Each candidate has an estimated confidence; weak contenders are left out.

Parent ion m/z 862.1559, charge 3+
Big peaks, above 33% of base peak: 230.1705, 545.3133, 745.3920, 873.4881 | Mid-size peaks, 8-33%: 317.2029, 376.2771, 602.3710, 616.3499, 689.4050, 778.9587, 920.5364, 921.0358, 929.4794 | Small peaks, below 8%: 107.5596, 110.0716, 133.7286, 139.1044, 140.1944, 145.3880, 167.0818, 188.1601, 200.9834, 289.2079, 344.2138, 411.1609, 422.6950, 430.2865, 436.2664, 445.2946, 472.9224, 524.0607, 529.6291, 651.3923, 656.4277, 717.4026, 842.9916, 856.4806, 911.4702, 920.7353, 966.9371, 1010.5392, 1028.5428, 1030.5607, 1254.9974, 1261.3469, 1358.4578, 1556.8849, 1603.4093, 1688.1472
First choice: (+229.16)-SLDAEPSVPSAAK(+229.16)PSSPEK(+229.16)
How sure: 99%
Modified residues: a TMT 6/10/11-plex tag on the N-terminus, a TMT 6/10/11-plex tag on K13 and a TMT 6/10/11-plex tag on K19
Elemental formula: C105[13C]12H193N24[15N]3O37
Monoisotopic mass: 2583.4364 Da
Bond coverage: 12 of 18
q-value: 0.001
From protein: Pogo transposable element with ZNF domain (Pogz, Q8BZH4)
Position in protein: 407-425
Taxon: Mus musculus
Stretches of unproven order: P6-S7, P9-A11, A12-K13, P14-S15, P17-E18
Matched peaks:
ion	m/z
whole tag	230.1705
b3	545.3133
b5	745.3920
y6	873.4881
y11^2+	778.9587
y3	602.3710
y1	376.2771
b4	616.3499
b7	929.4794
b1	317.2029
y14^2+	920.5364
y4	689.4050
a1	289.2079
a5	717.4026
y11	1556.8849
b8	1028.5428
b2	430.2865
b8-18	1010.5392
b7-18	911.4702
b13^2+	856.4806
y8^2+	651.3923

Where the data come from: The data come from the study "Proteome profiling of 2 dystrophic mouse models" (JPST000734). Organism(s): Mus musculus. Conditions of this sample: strain: C57BL/6 background; material: tibialis anterior muscle; health: mixed: healthy and Duchenne muscular dystrophy models; time: 80 weeks of age; multiplexed genotypes: wild type, mdx, mdx52 (3 mice each); fraction: IEF fraction 64. Proteins were digested with trypsin. MS instrument: Q Exactive | fragmentation: HCD.